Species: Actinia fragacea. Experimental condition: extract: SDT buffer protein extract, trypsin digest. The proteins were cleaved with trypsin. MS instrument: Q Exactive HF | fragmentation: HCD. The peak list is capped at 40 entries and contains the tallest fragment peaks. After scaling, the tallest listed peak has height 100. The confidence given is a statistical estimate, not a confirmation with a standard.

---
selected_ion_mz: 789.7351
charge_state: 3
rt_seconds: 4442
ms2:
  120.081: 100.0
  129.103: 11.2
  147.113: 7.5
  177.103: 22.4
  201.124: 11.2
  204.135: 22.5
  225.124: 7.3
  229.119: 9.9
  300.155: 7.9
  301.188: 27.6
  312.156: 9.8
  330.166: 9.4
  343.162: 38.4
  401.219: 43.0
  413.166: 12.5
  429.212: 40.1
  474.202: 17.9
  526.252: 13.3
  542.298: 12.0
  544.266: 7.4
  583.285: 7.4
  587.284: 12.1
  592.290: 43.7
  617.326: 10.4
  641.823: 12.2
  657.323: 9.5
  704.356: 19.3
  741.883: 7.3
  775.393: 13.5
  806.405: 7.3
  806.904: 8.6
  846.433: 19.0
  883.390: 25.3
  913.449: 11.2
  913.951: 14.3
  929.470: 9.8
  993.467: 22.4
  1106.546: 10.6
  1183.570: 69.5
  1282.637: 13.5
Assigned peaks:
m/z 147.11: y1 +K
m/z 204.14: y2 +G
m/z 301.19: y3 +P
m/z 1183.57: y10
m/z 592.29: y10^2
m/z 1282.64: y11 +V
m/z 641.82: y11^2
m/z 741.88: y13^2 +SI
m/z 806.41: y14^2 +E
m/z 913.45: y16^2 +DV
m/z 225.12: b2 +[-17.0265]-QL
m/z 429.21: b4 +GF
m/z 542.30: b5 +L
m/z 657.32: b6 +D
m/z 129.10: y1-H2O
m/z 583.29: y10-H2O^2
m/z 401.22: a4
m/z 201.12: internal SI
m/z 229.12: internal LD
m/z 312.16: internal ESI-H2O
m/z 330.17: internal ESI
m/z 120.08: Imm-F
m/z 806.90: y14^2 iso1
m/z 913.95: y16^2 iso1
Suggested sequence: [-17.0265]-QLGFLDVESIVPC[+57.0215]C[+57.0215]SIHKPGK
P(correct): 99%
Formula: C105H167N27O31S2; Mass error: +3.0 ppm; Intensity explained: 66%; Cleavages seen: 11 of 20; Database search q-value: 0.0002; Precursor neutral mass: 2366.183 Da; Residues whose order the peaks leave open: Q1-L2, G3-F4, S9-I10, P12-K18